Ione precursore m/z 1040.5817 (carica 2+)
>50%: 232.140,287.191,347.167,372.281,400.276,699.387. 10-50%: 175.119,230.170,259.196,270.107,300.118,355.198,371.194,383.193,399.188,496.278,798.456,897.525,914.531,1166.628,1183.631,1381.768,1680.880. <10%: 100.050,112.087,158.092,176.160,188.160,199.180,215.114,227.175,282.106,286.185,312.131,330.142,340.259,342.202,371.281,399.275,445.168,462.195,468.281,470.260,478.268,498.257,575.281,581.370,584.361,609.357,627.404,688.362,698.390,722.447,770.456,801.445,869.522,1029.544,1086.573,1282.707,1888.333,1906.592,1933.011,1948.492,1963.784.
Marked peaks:
y2 232.14
b1 287.19
b5 699.39
a2 372.28
b2 400.28
y3 347.17
whole tag 230.17
y8 914.53
b6 798.46
y11 1183.63
b7 897.53
internal PGD 270.11
internal PGDI 383.19
internal PSD 300.12
internal PSDV 399.19
a1 259.20
internal PGDIL 496.28
y1 175.12
b10 1166.63
y13 1381.77
y16 1680.88
y1-NH3 158.09
internal IL 227.18
y2-NH3 215.11
internal PGDILL 609.36
y4 462.20
y12 1282.71
internal PSDVV 498.26
immonium R-NH3 112.09
y5 575.28
y6 688.36
internal IL-CO 199.18
a6 770.46
b4 584.36
y7 801.45
internal DIL 342.20
internal PSD-H2O 282.11
y4-NH3 445.17
y10 1086.57
y3-NH3 330.14
internal ILL 340.26
Top candidate: [TMT6plex]-GLPSDVVPGDILLLDDGR (0.99)
Mods: a TMT 6/10/11-plex tag on the N-terminus
Calculated mass: 2079.1415 Da
Matched intensity: 90%
Bonds covered: 15 of 17
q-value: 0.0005
Residues the ladder does not order: P3-S4, G9-D10

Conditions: Protease: trypsin. Fragmentation mode: HCD.